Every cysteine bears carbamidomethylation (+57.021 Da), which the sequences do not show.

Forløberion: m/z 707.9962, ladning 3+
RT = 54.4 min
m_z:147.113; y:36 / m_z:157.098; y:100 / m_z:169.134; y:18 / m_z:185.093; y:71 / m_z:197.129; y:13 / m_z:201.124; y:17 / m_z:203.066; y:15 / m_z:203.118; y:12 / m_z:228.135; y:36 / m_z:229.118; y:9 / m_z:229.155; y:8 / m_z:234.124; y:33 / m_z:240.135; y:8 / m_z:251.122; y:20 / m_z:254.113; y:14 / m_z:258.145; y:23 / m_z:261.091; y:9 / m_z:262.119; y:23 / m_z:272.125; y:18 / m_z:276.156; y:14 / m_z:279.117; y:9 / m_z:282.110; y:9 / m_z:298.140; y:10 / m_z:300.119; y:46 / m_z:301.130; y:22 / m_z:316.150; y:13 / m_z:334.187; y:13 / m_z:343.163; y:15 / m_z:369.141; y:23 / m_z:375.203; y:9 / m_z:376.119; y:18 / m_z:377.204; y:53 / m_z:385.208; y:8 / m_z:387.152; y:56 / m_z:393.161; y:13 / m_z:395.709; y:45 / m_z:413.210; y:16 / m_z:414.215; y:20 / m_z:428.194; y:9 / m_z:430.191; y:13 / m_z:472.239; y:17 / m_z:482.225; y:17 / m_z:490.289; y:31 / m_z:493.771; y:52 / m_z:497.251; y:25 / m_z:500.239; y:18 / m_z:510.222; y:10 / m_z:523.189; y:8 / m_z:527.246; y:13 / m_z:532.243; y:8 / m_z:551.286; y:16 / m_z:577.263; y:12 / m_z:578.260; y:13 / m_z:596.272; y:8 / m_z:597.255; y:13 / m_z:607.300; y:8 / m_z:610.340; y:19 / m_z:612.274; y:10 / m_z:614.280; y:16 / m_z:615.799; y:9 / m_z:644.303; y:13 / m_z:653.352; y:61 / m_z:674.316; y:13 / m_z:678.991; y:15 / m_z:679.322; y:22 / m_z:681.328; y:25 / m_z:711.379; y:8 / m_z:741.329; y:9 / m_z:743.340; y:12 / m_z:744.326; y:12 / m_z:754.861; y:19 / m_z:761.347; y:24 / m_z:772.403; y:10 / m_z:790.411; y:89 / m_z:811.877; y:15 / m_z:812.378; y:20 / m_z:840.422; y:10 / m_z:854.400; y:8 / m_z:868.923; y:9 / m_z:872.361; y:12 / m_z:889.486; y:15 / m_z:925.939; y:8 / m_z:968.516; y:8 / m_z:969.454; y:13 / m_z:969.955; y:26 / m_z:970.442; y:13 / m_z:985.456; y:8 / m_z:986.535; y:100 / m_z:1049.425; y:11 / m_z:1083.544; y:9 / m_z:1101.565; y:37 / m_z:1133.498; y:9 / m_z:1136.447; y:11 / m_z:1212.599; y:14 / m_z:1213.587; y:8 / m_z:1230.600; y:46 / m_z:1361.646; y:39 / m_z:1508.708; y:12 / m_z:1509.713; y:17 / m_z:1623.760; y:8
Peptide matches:
#1 SPSDLNFMEDPVHYITEK (0.99)
Modifications: none
Molecular formula: C94H140N22O32S
Calculated mass: 2120.9725 Da
Precursor error: -2.7 ppm
Intensity explained: 87%
Backbone bonds with an ion: 17 of 17
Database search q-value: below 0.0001
Taxon: Gibberella zeae
Residues the ladder does not order: none
Peaks accounted for: {"147.113": "y1 +K", "276.156": "y2 +E", "377.204": "y3 +T", "490.289": "y4 +I", "653.352": "y5 +Y", "790.411": "y6 +H", "395.709": "y6²⁺", "889.486": "y7 +V", "986.535": "y8 +P", "493.771": "y8²⁺", "1101.565": "y9 +D", "551.286": "y9²⁺", "1230.600": "y10 +E", "615.799": "y10²⁺", "1361.646": "y11 +M", "681.328": "y11²⁺", "1508.708": "y12 +F", "754.861": "y12²⁺", "811.877": "y13²⁺ +N", "925.939": "y15²⁺ +DL", "969.454": "y16²⁺ +S", "678.991": "y17³⁺ +P", "185.093": "b2 +SP", "272.125": "b3 +S", "387.152": "b4 +D", "500.239": "b5 +L", "614.280": "b6 +N", "761.347": "b7 +F", "258.145": "y2-H2O", "772.403": "y6-H2O", "968.516": "y8-H2O", "1083.544": "y9-H2O", "1212.599": "y10-H2O", "1213.587": "y10-NH3", "254.113": "b3-H2O", "369.141": "b4-H2O", "482.225": "b5-H2O", "596.272": "b6-H2O", "597.255": "b6-NH3", "743.340": "b7-H2O", "744.326": "b7-NH3", "157.098": "a2", "472.239": "a5", "169.134": "int(PV-CO)", "197.129": "int(PV)", "201.124": "int(DL-CO)", "203.066": "int(SD)", "228.135": "int(LN)", "229.118": "int(DL)", "234.124": "int(NF-CO)", "251.122": "int(FM-CO)", "261.091": "int(ME)", "262.119": "int(NF)", "279.117": "int(FM)", "282.110": "int(PSD-H2O)", "298.140": "int(SDL-H2O)", "300.119": "int(PSD)", "301.130": "int(HY)", "316.150": "int(SDL)", "334.187": "int(PVH)", "343.163": "int(DLN)", "375.203": "int(LNF)", "376.119": "int(MED)", "393.161": "int(NFM)", "414.215": "int(HYI)", "497.251": "int(PVHY)", "523.189": "int(FMED)", "527.246": "int(PSDLN)", "610.340": "int(PVHYI)", "674.316": "int(PSDLNF)", "711.379": "int(PVHYIT)", "679.322": "y17³⁺ M+1", "812.378": "y13²⁺ M+1", "969.955": "y16²⁺ M+1", "1509.713": "y12 M+1"}

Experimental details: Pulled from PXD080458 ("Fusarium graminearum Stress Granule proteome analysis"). Sample source (organism): Fusarium graminearum. Experimental condition: extract: stress granule-enriched fraction. Protein cleavage by trypsin. Instrument used: Q Exactive.